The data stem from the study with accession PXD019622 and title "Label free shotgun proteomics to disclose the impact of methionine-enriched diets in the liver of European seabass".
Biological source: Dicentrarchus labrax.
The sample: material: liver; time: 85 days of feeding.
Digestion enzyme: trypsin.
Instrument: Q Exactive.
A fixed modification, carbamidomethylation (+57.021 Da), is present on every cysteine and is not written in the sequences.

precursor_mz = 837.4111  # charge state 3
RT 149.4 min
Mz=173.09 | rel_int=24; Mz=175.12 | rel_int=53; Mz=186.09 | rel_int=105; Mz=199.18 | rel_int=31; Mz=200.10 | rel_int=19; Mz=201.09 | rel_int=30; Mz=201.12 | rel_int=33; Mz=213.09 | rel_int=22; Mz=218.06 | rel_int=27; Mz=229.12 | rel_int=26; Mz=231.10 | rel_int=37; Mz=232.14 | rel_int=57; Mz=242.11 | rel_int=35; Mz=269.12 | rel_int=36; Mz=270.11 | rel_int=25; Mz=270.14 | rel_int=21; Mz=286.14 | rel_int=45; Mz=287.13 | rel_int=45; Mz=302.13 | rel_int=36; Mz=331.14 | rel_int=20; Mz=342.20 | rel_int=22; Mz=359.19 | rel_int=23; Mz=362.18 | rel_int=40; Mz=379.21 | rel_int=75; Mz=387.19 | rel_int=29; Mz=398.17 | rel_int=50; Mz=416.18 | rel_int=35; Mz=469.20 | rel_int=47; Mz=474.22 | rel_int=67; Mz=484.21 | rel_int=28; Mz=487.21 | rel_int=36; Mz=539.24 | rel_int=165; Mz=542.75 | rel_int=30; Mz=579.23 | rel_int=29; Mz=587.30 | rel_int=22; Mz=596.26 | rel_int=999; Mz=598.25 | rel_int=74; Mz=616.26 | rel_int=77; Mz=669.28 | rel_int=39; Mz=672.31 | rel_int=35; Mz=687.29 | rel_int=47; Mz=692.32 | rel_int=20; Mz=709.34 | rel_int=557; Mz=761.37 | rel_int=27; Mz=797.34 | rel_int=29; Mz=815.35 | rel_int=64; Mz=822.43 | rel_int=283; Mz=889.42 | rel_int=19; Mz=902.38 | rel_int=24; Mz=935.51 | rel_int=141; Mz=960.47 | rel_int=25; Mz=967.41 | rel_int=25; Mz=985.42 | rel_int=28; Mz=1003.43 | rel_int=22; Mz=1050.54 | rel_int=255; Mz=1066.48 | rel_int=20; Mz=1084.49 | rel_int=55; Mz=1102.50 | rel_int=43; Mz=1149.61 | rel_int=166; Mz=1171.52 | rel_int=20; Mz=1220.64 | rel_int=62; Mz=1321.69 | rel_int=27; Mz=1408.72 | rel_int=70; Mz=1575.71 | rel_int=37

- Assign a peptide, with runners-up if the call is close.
  GQTEAEAQSTVSTAVDLLLGCFGR (prob. 0.99)

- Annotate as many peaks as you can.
  175.12 → y1
232.14 → y2
379.21 → y3
539.24 → y4
596.26 → y5
709.34 → y6
822.43 → y7
935.51 → y8
1050.54 → y9
1149.61 → y10
1220.64 → y11
1321.69 → y12
1408.72 → y13
186.09 → b2
287.13 → b3
416.18 → b4
487.21 → b5
616.26 → b6
687.29 → b7
815.35 → b8
902.38 → b9
1003.43 → b10
1102.50 → b11
1575.71 → b16
362.18 → y3-NH3
579.23 → y5-NH3
692.32 → y6-NH3
269.12 → b3-H2O
270.11 → b3-NH3
398.17 → b4-H2O
469.20 → b5-H2O
598.25 → b6-H2O
669.28 → b7-H2O
797.34 → b8-H2O
985.42 → b10-H2O
1084.49 → b11-H2O
1171.52 → b12-H2O
173.09 → int. TA
200.10 → int. AQ
201.09 → int. EA
201.12 → int. TV
213.09 → int. TE-H2O
218.06 → int. GC
229.12 → int. DL
231.10 → int. TE
286.14 → int. AVD
302.13 → int. TEA
331.14 → int. LGC
342.20 → int. DLL
359.19 → int. VSTA
387.19 → int. TAVD